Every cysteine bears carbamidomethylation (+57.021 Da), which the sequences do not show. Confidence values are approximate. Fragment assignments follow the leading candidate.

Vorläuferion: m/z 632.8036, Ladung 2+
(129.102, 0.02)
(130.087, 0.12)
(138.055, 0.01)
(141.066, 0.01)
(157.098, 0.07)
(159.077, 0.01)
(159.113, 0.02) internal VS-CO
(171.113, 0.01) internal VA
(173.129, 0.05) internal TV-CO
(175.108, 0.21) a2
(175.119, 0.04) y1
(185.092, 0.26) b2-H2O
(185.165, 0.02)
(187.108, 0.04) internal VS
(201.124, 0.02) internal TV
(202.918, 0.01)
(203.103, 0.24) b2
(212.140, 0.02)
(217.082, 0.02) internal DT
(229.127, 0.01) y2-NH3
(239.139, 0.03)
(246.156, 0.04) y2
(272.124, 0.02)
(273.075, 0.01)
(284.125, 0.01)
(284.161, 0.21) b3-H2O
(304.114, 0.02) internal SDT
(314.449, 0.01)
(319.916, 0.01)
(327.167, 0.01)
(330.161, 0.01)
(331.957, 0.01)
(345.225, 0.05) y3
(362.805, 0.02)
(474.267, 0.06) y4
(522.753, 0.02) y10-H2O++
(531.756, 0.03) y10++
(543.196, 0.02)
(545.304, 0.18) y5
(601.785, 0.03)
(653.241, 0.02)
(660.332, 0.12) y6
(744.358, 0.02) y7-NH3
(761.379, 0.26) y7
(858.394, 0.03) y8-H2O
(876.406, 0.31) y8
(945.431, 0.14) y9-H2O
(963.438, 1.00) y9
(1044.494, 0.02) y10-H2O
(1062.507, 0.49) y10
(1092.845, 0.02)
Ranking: {"TTVSDTDAEVAR": 0.99}
Modifications: none
Theoretical neutral mass: 1263.5943 Da
Measured neutral mass: 1263.593 Da

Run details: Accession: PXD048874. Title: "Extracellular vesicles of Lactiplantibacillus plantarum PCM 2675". Experimental condition: organism: Lactiplantibacillus plantarum; strain: PCM 2675; material: extracellular vesicles; medium: MRS agar. The proteins underwent trypsin digestion. Instrument = Q Exactive HF.